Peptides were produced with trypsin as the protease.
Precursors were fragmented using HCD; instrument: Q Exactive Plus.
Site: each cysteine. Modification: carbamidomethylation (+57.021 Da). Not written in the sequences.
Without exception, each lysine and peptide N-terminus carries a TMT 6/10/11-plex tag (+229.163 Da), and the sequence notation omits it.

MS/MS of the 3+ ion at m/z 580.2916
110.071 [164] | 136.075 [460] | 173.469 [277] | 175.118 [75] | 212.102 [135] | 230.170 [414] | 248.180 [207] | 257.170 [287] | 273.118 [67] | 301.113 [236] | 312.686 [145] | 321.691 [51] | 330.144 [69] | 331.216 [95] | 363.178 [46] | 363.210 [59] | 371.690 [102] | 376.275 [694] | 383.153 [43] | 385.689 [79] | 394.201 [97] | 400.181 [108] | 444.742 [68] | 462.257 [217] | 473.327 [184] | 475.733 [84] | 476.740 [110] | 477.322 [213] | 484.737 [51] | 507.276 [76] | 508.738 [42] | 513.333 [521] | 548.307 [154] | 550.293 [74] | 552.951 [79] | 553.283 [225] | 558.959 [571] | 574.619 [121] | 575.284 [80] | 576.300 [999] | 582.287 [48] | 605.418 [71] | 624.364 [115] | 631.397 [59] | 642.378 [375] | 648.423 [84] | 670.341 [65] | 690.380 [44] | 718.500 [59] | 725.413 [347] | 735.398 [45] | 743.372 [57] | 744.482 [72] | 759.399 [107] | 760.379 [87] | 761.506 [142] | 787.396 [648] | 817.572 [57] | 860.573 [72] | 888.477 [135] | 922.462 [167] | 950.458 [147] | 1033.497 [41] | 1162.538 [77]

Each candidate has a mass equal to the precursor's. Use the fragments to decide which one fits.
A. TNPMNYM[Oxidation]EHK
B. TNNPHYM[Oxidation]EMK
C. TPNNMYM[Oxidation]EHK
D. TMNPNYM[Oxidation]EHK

Option D.

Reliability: confident
Peaks accounted for: 110.07 [imm(H)], 136.08 [imm(Y)], 212.10 [internal-NP], 230.17 [tag ion], 257.17 [y2^2+], 312.69 [y3-18^2+], 321.69 [y3^2+], 331.22 [b1], 376.28 [y1], 444.74 [y5-64^2+], 462.26 [b2], 476.74 [y5^2+], 513.33 [y2], 548.31 [a3], 558.96 [p-64^3+], 574.62 [p-17^3+], 576.30 [b3], 582.29 [y7^2+], 624.36 [y3-18], 642.38 [y3], 725.41 [y4-64], 759.40 [a5], 787.40 [b5], 888.48 [y5-64], 922.46 [a6], 950.46 [b6], 1033.50 [b7-64], 1162.54 [b8-64]